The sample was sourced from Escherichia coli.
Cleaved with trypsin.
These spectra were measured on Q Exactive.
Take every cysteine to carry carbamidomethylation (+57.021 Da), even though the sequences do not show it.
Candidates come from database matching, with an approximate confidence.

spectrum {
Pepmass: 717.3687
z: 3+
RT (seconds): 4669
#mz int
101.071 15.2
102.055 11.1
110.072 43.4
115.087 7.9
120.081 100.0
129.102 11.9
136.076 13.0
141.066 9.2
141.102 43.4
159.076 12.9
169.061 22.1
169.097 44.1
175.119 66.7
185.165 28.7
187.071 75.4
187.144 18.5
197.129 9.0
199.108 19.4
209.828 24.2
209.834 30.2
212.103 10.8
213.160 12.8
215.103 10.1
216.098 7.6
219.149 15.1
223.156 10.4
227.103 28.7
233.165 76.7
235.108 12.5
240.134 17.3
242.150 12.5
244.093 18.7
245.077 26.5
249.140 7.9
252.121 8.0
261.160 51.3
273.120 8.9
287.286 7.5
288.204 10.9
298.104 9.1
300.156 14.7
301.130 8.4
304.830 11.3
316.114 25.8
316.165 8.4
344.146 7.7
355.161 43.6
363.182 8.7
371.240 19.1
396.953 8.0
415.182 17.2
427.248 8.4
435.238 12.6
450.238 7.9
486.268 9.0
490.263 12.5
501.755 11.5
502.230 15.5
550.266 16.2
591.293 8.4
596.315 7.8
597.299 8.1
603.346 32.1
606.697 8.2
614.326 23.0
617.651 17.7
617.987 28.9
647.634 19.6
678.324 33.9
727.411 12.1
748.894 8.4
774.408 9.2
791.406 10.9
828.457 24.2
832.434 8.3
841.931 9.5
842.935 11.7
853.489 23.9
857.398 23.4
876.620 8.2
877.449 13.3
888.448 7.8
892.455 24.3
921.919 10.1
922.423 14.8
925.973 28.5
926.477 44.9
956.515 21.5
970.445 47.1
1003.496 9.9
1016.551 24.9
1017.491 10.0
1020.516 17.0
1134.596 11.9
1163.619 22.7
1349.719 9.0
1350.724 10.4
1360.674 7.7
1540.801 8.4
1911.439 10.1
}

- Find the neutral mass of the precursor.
  Result 2149.084 Da; calc: (m/z − 1.00728) × 3.

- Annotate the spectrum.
  175.12 [y1 +R], 490.26 [y4 +SID], 603.35 [y5 +I], 853.49 [y7 +HL], 427.25 [y7^2+], 1016.55 [y8 +Y], 1163.62 [y9 +F], 1349.72 [y11 +SV], 748.89 [y12^2+ +F], 841.93 [y14^2+ +AD], 877.45 [y15^2+ +A], 925.97 [y16^2+ +P], 617.65 [y16^3+], 187.07 [b2 +EG], 300.16 [b3 +L], 273.12 [y2-NH3], 169.06 [b2-H2O], 450.24 [b5-H2O], 102.06 [a1], 159.08 [a2], 240.13 [internal PAA], 355.16 [internal PAAD], 502.23 [internal PAADF], 110.07 [H immonium], 120.08 [F immonium], 136.08 [Y immonium], 617.99 [y16^3+ isotope], 926.48 [y16^2+ isotope], 1350.72 [y11 isotope]

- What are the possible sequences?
  EGLPAADFSVFYHLISIDR
Assignment confidence: secure
Other possibilities: none close